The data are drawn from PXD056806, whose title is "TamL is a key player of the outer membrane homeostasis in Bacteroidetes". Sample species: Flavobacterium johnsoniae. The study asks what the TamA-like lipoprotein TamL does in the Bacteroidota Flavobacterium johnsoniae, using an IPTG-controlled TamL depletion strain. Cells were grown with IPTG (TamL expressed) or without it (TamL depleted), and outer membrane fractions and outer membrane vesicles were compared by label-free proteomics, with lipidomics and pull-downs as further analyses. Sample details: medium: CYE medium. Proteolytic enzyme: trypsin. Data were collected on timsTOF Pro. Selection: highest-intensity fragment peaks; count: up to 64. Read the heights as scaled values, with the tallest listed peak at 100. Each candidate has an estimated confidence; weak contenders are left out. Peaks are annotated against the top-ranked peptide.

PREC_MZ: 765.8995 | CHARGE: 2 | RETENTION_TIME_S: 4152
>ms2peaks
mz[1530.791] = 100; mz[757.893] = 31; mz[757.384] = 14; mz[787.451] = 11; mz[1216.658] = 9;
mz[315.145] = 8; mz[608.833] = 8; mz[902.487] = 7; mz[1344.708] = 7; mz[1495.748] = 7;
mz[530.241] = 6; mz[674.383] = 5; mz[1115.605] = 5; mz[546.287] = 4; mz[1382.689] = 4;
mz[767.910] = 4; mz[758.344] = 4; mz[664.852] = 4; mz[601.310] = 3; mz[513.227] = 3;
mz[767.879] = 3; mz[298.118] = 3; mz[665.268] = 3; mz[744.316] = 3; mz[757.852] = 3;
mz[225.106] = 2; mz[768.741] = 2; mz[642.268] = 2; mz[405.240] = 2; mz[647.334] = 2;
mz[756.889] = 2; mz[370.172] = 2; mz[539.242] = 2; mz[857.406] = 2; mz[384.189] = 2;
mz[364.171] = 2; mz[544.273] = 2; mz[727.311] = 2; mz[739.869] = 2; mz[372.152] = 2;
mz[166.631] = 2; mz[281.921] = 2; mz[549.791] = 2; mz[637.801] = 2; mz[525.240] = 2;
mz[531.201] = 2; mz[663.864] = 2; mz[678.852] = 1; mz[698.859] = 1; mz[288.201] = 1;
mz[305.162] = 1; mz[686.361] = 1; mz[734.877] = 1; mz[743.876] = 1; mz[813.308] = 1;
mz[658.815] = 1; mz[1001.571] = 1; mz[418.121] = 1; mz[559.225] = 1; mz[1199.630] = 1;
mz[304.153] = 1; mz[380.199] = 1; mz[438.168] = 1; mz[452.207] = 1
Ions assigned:
298.118: b2-NH3
315.145: b2
530.241: b4
546.287: y4
549.791: y9-NH3^2
608.833: y10^2
663.864: y11-H2O^2
674.383: y5
678.852: b11^2
727.311: b6-NH3
744.316: b6
756.889: p-H2O^2
757.384: p-NH3^2
857.406: b7
902.487: y7
1001.571: y8
1115.605: y9
1199.630: y10-NH3
1216.658: y10
1344.708: y11
1530.791: p
Suggested sequence: WQTNVDIKELER - very strong
Modified residues: none
Elemental formula: C67H107N19O22
Theoretical neutral mass: 1529.7838 Da
Precursor error: +0.4 ppm
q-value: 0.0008
Protein match: SusC-like TonB-dependent receptor (Fjoh_0403, A5FMY7)
Residues: 446-457
Taxon: Flavobacterium johnsoniae
Neutral mass: 1529.784 Da
Order not shown by the fragments: E9-E11